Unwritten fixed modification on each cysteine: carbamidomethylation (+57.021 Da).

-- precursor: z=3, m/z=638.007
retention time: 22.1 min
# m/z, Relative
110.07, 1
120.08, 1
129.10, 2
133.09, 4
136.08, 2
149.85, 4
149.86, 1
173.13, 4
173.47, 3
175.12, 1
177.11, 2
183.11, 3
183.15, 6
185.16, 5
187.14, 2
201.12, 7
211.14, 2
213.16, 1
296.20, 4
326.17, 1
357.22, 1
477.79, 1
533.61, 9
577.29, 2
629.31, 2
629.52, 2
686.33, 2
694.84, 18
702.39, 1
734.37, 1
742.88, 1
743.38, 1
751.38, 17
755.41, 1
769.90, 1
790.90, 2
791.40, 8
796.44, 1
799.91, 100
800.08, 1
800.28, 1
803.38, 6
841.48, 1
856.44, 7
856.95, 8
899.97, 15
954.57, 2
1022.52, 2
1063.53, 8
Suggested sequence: ISIPLDSNLRPEK[GG]CR
Conf.: firm, 99%
Close rivals: none found
Modifications: a diglycine remnant of ubiquitin on K13
Elemental formula: C80H138N26O26S
Intensity explained: 80%
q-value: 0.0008
Order not shown by the fragments: D6-R10, P11-E12, K13-C14
What each peak is: 173.13 a2 | 175.12 y1 | 183.11 b2-H2O | 183.15 internal IP-CO | 201.12 b2 | 211.14 internal IP | 296.20 b3-H2O | 326.17 internal PLD | 533.61 y12+++ | 577.29 y3 | 686.33 y10-NH3++ | 694.84 y10++ | 751.38 y11++ | 790.90 y12-H2O++ | 791.40 y12-NH3++ | 799.91 y12++ | 803.38 y5 | 856.44 y13++ | 856.95 y13++ M+1 | 899.97 y14++

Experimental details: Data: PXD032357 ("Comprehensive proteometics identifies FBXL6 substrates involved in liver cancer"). Sample origin: Mus musculus. Sample conditions: material: liver tissue; health: tumour-adjacent tissue. Digestion was done with trypsin. Spectra from Orbitrap Fusion, fragmentation method HCD.